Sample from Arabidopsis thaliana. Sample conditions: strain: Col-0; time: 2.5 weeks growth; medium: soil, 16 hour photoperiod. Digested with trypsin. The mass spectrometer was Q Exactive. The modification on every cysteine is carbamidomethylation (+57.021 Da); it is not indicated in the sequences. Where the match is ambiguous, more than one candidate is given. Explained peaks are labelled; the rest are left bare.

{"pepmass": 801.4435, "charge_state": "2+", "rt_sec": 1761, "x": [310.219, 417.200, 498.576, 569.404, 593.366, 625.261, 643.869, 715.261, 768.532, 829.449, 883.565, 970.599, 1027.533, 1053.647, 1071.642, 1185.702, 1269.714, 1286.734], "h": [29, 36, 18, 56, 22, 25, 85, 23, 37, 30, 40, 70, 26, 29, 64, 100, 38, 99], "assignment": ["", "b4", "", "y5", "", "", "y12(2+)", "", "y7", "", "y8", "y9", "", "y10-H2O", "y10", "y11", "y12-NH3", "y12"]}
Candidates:
* SDITNTSDAKPLVLK, probability 0.99
Mass error: +3.3 ppm
Cleavages seen: 7 of 14
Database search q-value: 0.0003
Observed mass: 1600.872 Da